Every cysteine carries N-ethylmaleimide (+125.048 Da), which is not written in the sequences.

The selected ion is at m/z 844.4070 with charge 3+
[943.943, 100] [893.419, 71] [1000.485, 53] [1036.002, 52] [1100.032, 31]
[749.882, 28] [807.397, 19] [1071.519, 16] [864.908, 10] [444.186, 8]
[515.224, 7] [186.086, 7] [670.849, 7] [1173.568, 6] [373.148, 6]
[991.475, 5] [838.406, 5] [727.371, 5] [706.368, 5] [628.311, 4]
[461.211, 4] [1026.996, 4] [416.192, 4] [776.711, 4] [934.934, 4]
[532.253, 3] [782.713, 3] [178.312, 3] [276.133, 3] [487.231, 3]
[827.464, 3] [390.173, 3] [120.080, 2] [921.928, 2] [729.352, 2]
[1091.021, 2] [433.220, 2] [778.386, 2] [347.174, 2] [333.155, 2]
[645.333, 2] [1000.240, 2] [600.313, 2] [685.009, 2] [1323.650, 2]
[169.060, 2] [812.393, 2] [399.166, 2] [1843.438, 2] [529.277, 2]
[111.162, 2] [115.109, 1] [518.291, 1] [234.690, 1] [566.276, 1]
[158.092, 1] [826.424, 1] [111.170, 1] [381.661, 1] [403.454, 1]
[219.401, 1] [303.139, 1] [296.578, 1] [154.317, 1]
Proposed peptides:
  ANFGAALTGDDSAPSTATRPPPSSSR (0.99)
Formula: C105H167N33O40 | Theoretical neutral mass: 2530.2048 Da | Intensity explained: 90% | From protein: RING-type E3 ubiquitin transferase (FGENESH: predicted gene_4.125, A0A0K3CC63) | Residues: 5-30 | Taxon: Rhodotorula toruloides | Precursor neutral mass: 2530.199 Da | Order not fixed by the main ion series: A1-N2, P14-R19, P20-R26
Peak annotations:
[943.943, 100](y_19 2+) [893.419, 71](y_18 2+) [1000.485, 53](y_20 2+) [1036.002, 52](y_21 2+) [1100.032, 31](y_23 2+)
[749.882, 28](y_15 2+) [807.397, 19](y_16 2+) [1071.519, 16](y_22 2+) [864.908, 10](y_17 2+) [444.186, 8](b_5-NH3)
[515.224, 7](b_6-NH3) [186.086, 7](b_2) [670.849, 7](y_13 2+) [1173.568, 6](y_24 2+) [373.148, 6](b_4-NH3)
[991.475, 5](unknown) [838.406, 5](prec-H2O 3+) [727.371, 5](y_7) [706.368, 5](y_14 2+) [628.311, 4](b_7-NH3)
[461.211, 4](b_5) [1026.996, 4](y_21-H2O 2+) [416.192, 4](unknown) [776.711, 4](unknown) [934.934, 4](y_19-H2O 2+)
[532.253, 3](b_6) [782.713, 3](y_24 3+) [178.312, 3](unknown) [276.133, 3](int FGA) [487.231, 3](unknown)
[827.464, 3](unknown) [390.173, 3](b_4) [120.080, 2](Imm-F) [921.928, 2](unknown) [729.352, 2](b_8-NH3)
[1091.021, 2](y_23-H2O 2+) [433.220, 2](a_5) [778.386, 2](unknown) [347.174, 2](unknown) [333.155, 2](b_3)
[645.333, 2](b_7) [1000.240, 2](unknown) [600.313, 2](unknown) [685.009, 2](unknown) [1323.650, 2](y_13-NH3)
[169.060, 2](b_2-NH3) [812.393, 2](unknown) [399.166, 2](unknown) [1843.438, 2](unknown) [529.277, 2](unknown)
[111.162, 2](unknown) [115.109, 1](unknown) [518.291, 1](unknown) [234.690, 1](unknown) [566.276, 1](unknown)
[158.092, 1](a_2) [826.424, 1](unknown) [111.170, 1](unknown) [381.661, 1](unknown) [403.454, 1](unknown)
[219.401, 1](unknown) [303.139, 1](unknown) [296.578, 1](unknown) [154.317, 1](unknown)

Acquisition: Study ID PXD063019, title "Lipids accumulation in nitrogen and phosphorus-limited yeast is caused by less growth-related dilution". The study's record names Yarrowia lipolytica and Rhodotorula toruloides. Sample details: strain: IFO0880; material: cells; method: label-free data-dependent acquisition, Orbitrap Fusion Lumos. Proteolytic enzyme: trypsin. The experiment used HCD for fragmentation.